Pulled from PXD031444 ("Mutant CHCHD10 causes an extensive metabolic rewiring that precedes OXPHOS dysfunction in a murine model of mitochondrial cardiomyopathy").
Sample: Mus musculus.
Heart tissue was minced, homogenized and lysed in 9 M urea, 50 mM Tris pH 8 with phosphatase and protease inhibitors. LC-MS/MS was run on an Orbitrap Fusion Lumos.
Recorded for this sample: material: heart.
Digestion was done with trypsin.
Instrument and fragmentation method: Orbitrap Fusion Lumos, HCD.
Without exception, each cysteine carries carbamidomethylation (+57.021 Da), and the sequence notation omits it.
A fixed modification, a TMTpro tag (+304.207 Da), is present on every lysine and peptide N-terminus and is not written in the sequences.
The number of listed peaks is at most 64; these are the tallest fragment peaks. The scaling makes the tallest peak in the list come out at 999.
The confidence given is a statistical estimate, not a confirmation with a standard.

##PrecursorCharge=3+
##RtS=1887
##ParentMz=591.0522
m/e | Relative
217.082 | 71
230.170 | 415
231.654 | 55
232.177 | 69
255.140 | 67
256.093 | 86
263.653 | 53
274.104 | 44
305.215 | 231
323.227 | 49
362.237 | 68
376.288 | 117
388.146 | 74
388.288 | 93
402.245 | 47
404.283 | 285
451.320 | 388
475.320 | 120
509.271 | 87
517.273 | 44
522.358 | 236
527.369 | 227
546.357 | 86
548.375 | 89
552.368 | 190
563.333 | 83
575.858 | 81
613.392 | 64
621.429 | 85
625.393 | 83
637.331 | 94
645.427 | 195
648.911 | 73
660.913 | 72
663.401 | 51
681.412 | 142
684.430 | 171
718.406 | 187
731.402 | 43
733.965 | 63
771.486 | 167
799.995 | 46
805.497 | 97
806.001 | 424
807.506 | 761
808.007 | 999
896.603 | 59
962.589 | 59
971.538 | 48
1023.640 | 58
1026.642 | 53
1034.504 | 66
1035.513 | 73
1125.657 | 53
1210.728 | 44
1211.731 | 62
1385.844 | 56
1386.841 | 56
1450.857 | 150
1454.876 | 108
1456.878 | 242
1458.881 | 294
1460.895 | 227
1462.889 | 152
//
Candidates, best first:
1. VAAGDKVAK [highly likely]
Elemental formula: C61[13C]21H142N14[15N]6O21; Calculated monoisotopic mass: 1770.1185 Da; Precursor error: +9.2 ppm; Explained intensity: 27%; Bond coverage: 7 of 8; Residues the ladder does not order: G4-D5
Fragment assignments: 451.320 = y1; 404.283 = b1; 522.358 = y2; 305.215 = tag ion; 527.369 = y4 2+; 718.406 = b5; 684.430 = y8 2+; 475.320 = b2; 376.288 = a1; 546.357 = b3; 621.429 = y3; 625.393 = b7 2+; 575.858 = b6 2+; 648.911 = y7 2+; 660.913 = b8 2+; 613.392 = y6 2+